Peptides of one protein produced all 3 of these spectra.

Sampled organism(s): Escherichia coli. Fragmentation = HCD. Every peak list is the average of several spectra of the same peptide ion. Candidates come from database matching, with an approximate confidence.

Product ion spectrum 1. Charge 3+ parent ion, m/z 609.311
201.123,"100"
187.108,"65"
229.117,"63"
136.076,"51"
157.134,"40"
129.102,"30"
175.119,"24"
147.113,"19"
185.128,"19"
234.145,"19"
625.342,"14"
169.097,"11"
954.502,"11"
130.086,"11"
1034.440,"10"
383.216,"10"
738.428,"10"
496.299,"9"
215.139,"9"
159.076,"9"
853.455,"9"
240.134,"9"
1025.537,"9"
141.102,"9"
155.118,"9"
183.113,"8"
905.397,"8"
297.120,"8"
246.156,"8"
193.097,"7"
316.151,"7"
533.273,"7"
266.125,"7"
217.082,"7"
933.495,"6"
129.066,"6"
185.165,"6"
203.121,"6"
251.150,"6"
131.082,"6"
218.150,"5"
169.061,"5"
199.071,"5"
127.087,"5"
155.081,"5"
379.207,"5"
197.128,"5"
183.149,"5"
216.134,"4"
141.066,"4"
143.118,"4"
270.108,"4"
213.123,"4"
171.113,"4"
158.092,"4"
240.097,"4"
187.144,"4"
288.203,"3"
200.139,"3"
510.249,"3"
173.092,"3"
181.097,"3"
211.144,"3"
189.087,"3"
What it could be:
* PLGGYQGQATDIEIHAR	99%
Fragment ions: 136.08 immonium Y; 175.12 y1; 625.34 y5; 954.50 y8; 383.22 y3; 738.43 y6; 496.30 y4; 853.46 y7; 1025.54 y9; 246.16 y2; 183.15 a2; 158.09 y1-NH3; 211.14 b2

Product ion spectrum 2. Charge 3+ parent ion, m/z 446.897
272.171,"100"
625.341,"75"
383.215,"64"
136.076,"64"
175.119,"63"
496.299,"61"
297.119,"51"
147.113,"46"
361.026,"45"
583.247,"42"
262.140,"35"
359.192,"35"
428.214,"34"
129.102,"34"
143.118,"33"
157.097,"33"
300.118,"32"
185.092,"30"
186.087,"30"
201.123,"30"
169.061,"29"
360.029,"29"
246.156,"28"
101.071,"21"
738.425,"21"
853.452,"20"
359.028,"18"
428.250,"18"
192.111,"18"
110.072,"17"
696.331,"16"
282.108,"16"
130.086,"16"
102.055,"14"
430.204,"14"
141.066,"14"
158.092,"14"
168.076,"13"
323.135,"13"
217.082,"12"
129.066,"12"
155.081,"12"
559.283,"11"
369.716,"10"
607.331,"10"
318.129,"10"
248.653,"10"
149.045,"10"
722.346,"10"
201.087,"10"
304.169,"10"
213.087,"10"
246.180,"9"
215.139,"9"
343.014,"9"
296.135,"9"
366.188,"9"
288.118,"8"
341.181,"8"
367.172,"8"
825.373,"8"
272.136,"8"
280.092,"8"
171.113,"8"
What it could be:
* QGQATDIEIHAR	99%
Fragment ions: 625.34 y5; 383.22 y3; 175.12 y1; 496.30 y4; 297.12 b3-NH3; 583.25 b6-H2O; 186.09 b2; 169.06 b2-NH3; 246.16 y2; 101.07 a1; 738.43 y6; 853.45 y7; 192.11 y3++; 110.07 immonium H; 696.33 b7-H2O; 102.06 immonium E; 158.09 a2; 168.08 b2-H2O; 217.08 int TD; 369.72 y6++; 607.33 y5-H2O; 248.65 y4++; 304.17 y5-H2O++; 296.14 b3-H2O; 366.19 y3-NH3; 288.12 int ATD; 367.17 b4-H2O; 825.37 b8-H2O

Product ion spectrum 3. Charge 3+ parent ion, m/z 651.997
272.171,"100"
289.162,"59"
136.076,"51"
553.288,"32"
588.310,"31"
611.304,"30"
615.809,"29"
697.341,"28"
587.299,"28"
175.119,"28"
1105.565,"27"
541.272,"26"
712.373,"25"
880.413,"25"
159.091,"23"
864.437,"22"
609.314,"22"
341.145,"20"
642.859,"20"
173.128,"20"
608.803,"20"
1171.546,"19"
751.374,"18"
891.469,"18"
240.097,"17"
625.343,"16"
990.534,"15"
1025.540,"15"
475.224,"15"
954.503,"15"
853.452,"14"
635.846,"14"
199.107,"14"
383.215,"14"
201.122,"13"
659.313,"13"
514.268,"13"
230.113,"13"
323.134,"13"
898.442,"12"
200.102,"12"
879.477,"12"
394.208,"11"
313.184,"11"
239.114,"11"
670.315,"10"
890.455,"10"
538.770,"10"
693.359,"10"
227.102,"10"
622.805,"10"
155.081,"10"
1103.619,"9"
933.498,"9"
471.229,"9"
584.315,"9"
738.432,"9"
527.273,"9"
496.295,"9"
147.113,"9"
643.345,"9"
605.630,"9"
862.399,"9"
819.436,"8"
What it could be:
* QPLGGYQGQATDIEIHAR	99%
Fragment ions: 136.08 immonium Y; 175.12 y1; 609.31 y17+++; 751.37 y13++; 625.34 y5; 1025.54 y9; 954.50 y8; 853.45 y7; 383.22 y3; 890.46 b17++; 738.43 y6; 496.30 y4

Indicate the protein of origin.
ATP-dependent Clp protease proteolytic subunit (clpP, P0A6G7).

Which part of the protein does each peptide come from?
QPLGGYQGQATDIEIHAR (137-154), PLGGYQGQATDIEIHAR (138-154), QGQATDIEIHAR (143-154).

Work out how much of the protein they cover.
9% coverage, from 18 of 207 residues.